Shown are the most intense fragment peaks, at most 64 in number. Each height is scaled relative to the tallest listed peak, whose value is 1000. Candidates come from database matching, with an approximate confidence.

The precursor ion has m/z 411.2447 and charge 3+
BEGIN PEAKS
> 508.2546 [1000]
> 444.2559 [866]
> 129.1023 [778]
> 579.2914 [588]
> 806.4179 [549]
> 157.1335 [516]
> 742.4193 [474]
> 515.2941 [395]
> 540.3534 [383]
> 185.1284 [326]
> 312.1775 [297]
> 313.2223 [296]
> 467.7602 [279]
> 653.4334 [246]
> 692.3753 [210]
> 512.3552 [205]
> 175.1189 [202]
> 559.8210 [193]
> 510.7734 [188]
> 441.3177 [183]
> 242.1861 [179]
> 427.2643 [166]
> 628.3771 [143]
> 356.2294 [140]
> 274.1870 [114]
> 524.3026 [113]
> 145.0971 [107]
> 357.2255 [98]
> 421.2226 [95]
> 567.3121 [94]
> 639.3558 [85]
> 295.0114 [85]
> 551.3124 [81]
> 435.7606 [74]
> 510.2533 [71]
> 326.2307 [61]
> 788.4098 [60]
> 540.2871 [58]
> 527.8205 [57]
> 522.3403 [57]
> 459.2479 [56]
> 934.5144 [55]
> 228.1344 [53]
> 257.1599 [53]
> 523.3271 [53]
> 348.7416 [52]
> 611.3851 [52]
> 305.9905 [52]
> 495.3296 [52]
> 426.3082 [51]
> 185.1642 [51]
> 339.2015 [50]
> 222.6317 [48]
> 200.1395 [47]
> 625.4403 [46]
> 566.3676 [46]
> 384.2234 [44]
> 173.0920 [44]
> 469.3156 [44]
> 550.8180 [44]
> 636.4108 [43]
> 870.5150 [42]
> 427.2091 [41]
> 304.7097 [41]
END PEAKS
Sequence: LALKNIASM[+15.9949]VR
How sure: very strong, 99%
Chemical formula: C53H98N16O15S
Matched intensity: 80%
Protein: Glycine N-methyltransferase (GNMT, Q14749)
Precursor neutral mass: 1230.712 Da
Stretches of unproven order: none
Assigned peaks: {"157.1335": "a2", "175.1189": "y1", "185.1284": "b2", "200.1395": "internal NI-CO", "228.1344": "internal NI", "242.1861": "internal LK", "257.1599": "y2-NH3", "274.1870": "y2", "312.1775": "y8+++", "313.2223": "internal ALK", "356.2294": "internal LKN", "357.2255": "y3-CH4SO", "421.2226": "y3", "426.3082": "b4", "427.2643": "internal ALKN", "435.7606": "y8-CH4SO++", "444.2559": "y4-CH4SO", "459.2479": "y8-NH3++", "467.7602": "y8++", "469.3156": "internal LKNI", "508.2546": "y4", "512.3552": "a5", "515.2941": "y9-H2O++", "522.3403": "b5-H2O", "523.3271": "b5-NH3", "524.3026": "y9++", "527.8205": "y10-CH4SO++", "540.3534": "b5", "550.8180": "y10-H2O++", "551.3124": "y10-NH3++", "559.8210": "y10++", "579.2914": "y5", "625.4403": "a6", "628.3771": "y6-CH4SO", "636.4108": "b6-NH3", "653.4334": "b6", "692.3753": "y6", "742.4193": "y7-CH4SO", "788.4098": "y7-H2O", "806.4179": "y7", "870.5150": "y8-CH4SO", "934.5144": "y8"}

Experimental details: Sample origin: Homo sapiens. The digesting enzyme was trypsin. The experiment used HCD for fragmentation.